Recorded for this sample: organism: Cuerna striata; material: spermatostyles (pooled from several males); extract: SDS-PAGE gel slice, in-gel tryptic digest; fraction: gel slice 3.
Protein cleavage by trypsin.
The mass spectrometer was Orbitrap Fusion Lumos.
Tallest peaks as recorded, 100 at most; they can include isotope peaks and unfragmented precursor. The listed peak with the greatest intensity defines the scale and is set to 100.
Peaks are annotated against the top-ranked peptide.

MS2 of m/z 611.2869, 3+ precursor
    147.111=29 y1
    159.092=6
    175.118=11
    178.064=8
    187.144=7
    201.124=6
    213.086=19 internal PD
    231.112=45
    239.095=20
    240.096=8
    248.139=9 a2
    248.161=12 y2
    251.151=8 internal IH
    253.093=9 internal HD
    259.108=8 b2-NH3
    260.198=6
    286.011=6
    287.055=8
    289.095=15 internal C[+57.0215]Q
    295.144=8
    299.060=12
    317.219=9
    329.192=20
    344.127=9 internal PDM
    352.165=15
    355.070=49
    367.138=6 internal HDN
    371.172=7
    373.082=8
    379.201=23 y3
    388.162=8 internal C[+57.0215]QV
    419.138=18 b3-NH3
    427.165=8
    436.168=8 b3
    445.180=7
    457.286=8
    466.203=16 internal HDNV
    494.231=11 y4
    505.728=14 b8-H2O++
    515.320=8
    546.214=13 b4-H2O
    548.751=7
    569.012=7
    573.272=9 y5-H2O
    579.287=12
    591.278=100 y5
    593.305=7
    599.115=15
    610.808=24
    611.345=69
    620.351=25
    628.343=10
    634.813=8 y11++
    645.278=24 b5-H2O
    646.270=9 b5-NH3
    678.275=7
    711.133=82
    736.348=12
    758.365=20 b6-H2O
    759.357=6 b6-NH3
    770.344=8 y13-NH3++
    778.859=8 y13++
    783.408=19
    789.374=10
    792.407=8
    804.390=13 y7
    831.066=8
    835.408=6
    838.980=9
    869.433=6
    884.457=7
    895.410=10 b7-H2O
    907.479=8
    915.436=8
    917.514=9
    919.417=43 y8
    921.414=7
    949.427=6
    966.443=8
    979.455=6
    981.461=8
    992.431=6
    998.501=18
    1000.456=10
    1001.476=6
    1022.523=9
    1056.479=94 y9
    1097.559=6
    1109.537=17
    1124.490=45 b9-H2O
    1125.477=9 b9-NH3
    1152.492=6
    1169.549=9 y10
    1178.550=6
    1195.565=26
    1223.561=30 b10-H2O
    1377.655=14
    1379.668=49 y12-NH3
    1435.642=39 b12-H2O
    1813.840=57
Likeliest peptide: QFC[+57.0215]QVIHDNVPDMTK
Posterior probability: 99%
Competing matches: none
Modified residues: carbamidomethylation on C3; Elemental formula: C78H122N22O25S2; Theoretical neutral mass: 1830.8393 Da; Observed mass: 1830.839 Da
Probable co-eluting peptide: KDLSEYVNTYYKPGR [z=3] - y1 175.118, y3 329.192, y4 457.286, y5 620.351, b6 736.348, y6 783.408, y7 884.457, y8 998.501